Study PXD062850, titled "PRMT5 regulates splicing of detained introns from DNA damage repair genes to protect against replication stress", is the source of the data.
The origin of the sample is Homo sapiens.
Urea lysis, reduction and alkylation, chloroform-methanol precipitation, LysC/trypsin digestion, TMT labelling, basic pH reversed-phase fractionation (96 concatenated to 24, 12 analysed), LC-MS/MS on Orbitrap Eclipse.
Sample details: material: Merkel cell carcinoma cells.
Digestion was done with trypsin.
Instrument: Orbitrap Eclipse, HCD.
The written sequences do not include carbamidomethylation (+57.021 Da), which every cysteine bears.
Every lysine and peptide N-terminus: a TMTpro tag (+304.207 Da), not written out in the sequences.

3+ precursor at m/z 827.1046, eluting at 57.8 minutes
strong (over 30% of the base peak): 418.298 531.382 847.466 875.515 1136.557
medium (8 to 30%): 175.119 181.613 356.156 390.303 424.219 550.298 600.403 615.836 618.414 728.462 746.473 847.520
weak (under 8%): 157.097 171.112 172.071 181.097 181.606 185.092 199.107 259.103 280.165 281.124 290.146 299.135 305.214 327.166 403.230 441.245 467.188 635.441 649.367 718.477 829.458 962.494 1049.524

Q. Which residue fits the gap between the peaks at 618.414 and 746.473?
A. It works out to 128.059, which fits glutamine (Q) (residue mass 128.059).

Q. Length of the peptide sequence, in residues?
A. The peptide has 20 residues.

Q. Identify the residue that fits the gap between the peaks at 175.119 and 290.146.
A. Gap of 115.027 observed, consistent with residue mass 115.027 for aspartate (D).

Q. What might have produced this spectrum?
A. LLSQEPSNGISSDPTVFLDR
Confidence: 0.99

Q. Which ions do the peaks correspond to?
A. 157.10: internal-PS-CO, 171.11: internal-GI, 172.07: internal-NG, 175.12: y1, 181.10: internal-PT-H2O, 185.09: internal-PS, 199.11: internal-PT, 259.10: internal-SNG, 281.12: internal-PSN-H2O, 290.15: y2, 299.14: internal-PSN, 305.21: intact tag, 356.16: internal-PSNG, 390.30: a1, 403.23: y3, 418.30: b1, 531.38: b2, 550.30: y4, 600.40: b3-H2O, 618.41: b3, 649.37: y5, 718.48: a4, 728.46: b4-H2O, 746.47: b4, 829.46: y7-H2O, 847.47: y7, 847.52: a5, 875.52: b5, 962.49: y8, 1049.52: y9, 1136.56: y10